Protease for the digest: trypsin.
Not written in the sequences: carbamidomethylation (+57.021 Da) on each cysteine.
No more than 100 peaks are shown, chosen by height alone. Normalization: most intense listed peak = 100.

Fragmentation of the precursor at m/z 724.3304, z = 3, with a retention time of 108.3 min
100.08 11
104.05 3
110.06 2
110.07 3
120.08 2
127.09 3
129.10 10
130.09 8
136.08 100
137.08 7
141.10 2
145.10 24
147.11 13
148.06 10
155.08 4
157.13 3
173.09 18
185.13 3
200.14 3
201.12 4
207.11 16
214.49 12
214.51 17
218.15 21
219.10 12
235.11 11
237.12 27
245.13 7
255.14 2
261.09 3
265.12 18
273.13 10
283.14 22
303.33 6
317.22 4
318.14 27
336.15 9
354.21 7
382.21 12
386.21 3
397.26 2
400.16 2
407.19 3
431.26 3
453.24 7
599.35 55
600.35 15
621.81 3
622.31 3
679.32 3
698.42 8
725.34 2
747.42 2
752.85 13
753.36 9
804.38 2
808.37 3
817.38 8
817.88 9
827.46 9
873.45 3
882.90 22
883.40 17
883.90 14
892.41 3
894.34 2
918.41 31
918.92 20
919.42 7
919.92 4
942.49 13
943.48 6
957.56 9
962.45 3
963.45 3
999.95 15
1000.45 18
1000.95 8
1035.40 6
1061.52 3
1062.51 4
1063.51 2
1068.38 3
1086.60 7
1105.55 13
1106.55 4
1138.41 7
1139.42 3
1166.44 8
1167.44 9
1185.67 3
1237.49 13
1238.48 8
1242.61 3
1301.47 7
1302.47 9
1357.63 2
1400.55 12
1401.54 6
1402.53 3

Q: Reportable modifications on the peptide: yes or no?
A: No, there is none to report.

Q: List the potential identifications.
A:
#1 ATYAMEFDHYDEVPANVAK | 99%

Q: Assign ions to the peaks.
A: 104.05: imm. M; 110.07: imm. H; 120.08: imm. F; 129.10: y1-H2O; 130.09: y1-NH3; 136.08: imm. Y; 137.08: imm. Y+i; 145.10: a2; 147.11: y1; 155.08: b2-H2O; 173.09: b2; 200.14: y2-H2O; 201.12: y2-NH3; 207.11: YA-CO internal; 218.15: y2; 235.11: YA internal; 237.12: TY-CO internal; 261.09: ME internal; 265.12: TY internal; 283.14: PAN internal; 317.22: y3; 318.14: b3-H2O; 336.15: b3; 382.21: VPAN internal; 400.16: FDH internal; 407.19: b4; 431.26: y4; 453.24: PANVA internal; 599.35: y6; 600.35: y6+i; 621.81: y11^2; 622.31: y11^2+i; 679.32: y12^2; 698.42: y7; 752.85: y13^2; 753.36: y13^2+i; 808.37: y14-H2O^2; 817.38: y14^2; 817.88: y14^2+i; 827.46: y8; 882.90: y15^2; 883.40: y15^2+i; 883.90: y15^2+2i; 918.41: y16^2; 918.92: y16^2+i; 919.42: y16^2+2i; 919.92: y16^2+3i; 942.49: y9; 943.48: y9+i; 999.95: y17^2; 1000.45: y17^2+i; 1000.95: y17^2+2i; 1105.55: y10; 1106.55: y10+i; 1242.61: y11; 1357.63: y12

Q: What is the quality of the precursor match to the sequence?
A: Calc. m/z 724.3298, error +0.8 ppm.

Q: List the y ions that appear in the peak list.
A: y1, y2, y3, y4, y6, y7, y8, y9, y10, y11, y12, y13, y14, y15, y16 and y17.

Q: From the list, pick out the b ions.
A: b2, b3 and b4.